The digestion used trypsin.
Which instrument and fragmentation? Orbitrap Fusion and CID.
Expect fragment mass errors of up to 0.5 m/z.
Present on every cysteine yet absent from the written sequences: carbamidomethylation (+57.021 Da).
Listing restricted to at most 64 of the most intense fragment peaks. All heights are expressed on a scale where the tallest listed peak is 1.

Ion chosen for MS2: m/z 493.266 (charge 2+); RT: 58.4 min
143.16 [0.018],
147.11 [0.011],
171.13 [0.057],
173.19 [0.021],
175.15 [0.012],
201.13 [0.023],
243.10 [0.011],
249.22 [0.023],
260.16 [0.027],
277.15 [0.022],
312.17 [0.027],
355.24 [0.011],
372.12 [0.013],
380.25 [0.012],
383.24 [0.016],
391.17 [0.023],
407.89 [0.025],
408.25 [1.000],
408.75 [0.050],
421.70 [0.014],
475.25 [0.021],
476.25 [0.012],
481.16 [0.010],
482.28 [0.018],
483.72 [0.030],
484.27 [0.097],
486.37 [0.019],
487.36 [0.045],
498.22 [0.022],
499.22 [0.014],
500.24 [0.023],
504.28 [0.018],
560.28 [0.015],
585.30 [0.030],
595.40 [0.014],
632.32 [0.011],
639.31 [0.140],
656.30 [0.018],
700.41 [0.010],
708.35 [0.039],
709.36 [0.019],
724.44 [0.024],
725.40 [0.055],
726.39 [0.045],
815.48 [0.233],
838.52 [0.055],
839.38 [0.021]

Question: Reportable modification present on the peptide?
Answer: The answer is no.

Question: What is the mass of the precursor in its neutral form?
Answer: Result 984.517 Da; calc: (m/z − 1.00728) × 2.

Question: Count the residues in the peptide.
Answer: 9 residues.

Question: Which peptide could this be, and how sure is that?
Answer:
1. AVPDVLSER - confident, 98%

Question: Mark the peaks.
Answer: 391.17 = y3; 815.48 = y7; 408.25 = y7^2; 171.13 = b2; 487.36 = y4-17; 585.30 = y5-18; 484.27 = precursor-18^2

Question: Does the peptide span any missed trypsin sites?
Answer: None.